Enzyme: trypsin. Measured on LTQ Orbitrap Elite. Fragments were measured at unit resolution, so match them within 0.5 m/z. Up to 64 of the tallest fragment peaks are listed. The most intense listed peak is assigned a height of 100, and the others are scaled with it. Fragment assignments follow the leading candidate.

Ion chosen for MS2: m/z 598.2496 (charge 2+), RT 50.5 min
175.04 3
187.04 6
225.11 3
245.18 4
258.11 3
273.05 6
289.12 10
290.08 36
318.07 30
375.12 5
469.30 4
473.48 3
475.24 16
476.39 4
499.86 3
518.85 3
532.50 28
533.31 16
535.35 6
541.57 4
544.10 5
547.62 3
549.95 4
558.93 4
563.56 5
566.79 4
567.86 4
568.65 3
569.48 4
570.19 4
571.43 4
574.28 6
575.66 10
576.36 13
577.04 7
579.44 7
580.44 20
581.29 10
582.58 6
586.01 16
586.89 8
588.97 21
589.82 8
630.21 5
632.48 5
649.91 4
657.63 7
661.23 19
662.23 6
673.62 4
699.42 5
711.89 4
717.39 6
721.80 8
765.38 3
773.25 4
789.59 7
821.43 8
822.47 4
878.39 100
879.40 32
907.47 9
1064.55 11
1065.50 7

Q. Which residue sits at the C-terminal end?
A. R, that is, arginine.

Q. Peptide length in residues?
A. The peptide is 8 residues long.

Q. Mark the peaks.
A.
175.04	y1
289.12	y2
290.08	a2
318.07	b2
375.12	b3
475.24	y3
476.39	y3 isotope
535.35	b4
661.23	y4
662.23	y4 isotope
821.43	y5
822.47	y5 isotope
878.39	y6
879.40	y6 isotope
907.47	b6
1064.55	y7
1065.50	y7 isotope

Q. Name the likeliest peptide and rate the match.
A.
1. MWGC[Carbamidomethyl]WWNR: 99%